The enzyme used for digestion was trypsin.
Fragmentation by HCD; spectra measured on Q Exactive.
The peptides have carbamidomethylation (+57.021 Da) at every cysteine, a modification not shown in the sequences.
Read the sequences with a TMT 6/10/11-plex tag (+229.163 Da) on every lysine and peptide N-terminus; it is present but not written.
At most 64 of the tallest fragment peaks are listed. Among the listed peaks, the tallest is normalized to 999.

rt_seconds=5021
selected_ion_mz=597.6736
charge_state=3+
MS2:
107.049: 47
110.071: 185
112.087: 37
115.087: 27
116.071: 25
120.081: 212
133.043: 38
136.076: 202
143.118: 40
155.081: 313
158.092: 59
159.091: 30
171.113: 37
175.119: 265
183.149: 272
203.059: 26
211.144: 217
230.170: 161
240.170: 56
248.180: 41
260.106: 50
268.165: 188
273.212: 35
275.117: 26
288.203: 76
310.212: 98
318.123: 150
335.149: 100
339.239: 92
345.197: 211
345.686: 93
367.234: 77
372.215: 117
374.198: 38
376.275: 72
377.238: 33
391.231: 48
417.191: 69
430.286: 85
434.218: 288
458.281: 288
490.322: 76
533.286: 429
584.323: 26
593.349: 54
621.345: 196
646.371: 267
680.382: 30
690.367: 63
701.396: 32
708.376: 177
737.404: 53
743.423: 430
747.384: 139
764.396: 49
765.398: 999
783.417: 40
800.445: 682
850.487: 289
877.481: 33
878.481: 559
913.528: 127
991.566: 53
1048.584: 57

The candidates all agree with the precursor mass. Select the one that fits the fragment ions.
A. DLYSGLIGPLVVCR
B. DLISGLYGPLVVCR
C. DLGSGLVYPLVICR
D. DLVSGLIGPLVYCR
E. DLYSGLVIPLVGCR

Best fit: A
How many b and y ions match? 17 for A, 12 for B, 4 for C, 5 for D and 9 for E.

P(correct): 99%
What each peak is:
b5 765.398
y7 800.445
b6 878.481
y6 743.423
y4 533.286
internal GP 155.081
a6 850.487
y3 434.218
b2 458.281
internal PL-CO 183.149
y5 646.371
y1 175.119
internal PL 211.144
b1 345.197
Y immonium 136.076
b3 621.345
internal IGP 268.165
b4 708.376
tag ion 230.170
y2-NH3 318.123
b5-H2O 747.384
y8 913.528
y6++ 372.215
y2 335.149
internal PLV 310.212
a2 430.286
internal GPLV 367.234
y3-NH3 417.191
b4-H2O 690.367
y1-NH3 158.092
b8 1048.584
a3 593.349
a5 737.404
b7 991.566
internal VC 260.106
y7-NH3 783.417
internal GL-CO 143.118
C(cam) immonium 133.043
R-NH3 immonium 112.087
internal GL 171.113
a4 680.382